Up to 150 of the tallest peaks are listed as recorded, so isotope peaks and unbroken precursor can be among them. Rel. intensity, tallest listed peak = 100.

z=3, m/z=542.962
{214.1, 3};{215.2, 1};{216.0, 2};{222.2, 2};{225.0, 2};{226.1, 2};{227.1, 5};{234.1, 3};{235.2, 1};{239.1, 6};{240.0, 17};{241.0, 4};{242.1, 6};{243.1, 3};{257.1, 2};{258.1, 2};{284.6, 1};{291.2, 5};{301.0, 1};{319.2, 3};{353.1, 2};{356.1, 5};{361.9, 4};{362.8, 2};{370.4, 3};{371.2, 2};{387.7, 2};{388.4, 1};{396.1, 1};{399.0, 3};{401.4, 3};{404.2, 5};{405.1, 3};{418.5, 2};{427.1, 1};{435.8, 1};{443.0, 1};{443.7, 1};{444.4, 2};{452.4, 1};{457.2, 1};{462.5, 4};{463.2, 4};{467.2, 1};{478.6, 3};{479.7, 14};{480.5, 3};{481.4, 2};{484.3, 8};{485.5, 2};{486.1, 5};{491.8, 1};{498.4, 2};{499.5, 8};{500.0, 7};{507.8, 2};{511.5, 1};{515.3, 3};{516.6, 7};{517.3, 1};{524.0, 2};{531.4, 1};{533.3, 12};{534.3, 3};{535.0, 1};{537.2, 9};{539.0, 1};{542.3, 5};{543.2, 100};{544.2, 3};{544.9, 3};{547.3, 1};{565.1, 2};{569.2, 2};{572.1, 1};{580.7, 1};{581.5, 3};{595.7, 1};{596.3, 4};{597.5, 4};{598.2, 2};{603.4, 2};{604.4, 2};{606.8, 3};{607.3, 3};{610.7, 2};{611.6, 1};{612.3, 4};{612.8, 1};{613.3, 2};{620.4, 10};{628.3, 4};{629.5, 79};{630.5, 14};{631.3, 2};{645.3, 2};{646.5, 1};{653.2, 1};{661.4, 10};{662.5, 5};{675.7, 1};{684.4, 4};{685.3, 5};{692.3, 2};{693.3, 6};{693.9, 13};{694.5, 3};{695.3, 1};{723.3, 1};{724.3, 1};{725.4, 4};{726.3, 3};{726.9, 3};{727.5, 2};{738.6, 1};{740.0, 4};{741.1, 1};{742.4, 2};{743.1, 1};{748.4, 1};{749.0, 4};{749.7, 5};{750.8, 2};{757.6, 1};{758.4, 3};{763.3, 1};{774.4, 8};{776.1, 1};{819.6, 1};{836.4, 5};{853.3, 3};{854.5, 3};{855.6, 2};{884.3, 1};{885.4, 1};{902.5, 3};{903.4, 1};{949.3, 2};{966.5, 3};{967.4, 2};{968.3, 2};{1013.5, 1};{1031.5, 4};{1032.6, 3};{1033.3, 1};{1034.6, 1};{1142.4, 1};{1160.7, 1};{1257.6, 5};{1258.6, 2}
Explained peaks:
| m/z | ion |
|---|---|
| 291.2 | y(3) |
| 404.2 | y(4) |
| 533.3 | y(5) |
| 661.4 | y(6) |
| 774.4 | y(7) |
| 902.5 | y(8) |
| 1031.5 | y(9) |
| 516.6 | y(9)^2 |
| 1257.6 | y(11) |
| 629.5 | y(11)^2 |
| 242.1 | b(2) |
| 596.3 | b(5) |
| 725.4 | b(6) |
| 853.3 | b(7) |
| 966.5 | b(8) |
| 612.3 | b(10)^2 |
| 515.3 | y(5)-18 |
| 620.4 | y(11)-18^2 |
| 214.1 | a(2) |
| 537.2 | parent-18^3 |
| 534.3 | y(5) isotope |
| 662.5 | y(6) isotope |
| 903.4 | y(8) isotope |
| 967.4 | b(8) isotope |
| 1032.6 | y(9) isotope |
| 1258.6 | y(11) isotope |
ID: [Acetyl]-AQKPEEQLKELGSK
How sure: firm
Mods: acetylation on the N-terminus | Elemental formula: C70H119N19O25 | Explained intensity: 31% | Backbone bonds with an ion: 9 of 13 | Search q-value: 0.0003

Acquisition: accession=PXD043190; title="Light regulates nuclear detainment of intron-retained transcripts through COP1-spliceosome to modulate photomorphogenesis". In terms of species, the sample is from Arabidopsis thaliana. Experimental condition: genotype: DCS5 overexpression (YFP tag); treatment: immunoprecipitation bait DCS5 (YFP tag). Enzymatic digestion was performed using trypsin. Data were collected with HCD fragmentation on Orbitrap Fusion. MS2 resolution: low (0.5 m/z tolerance).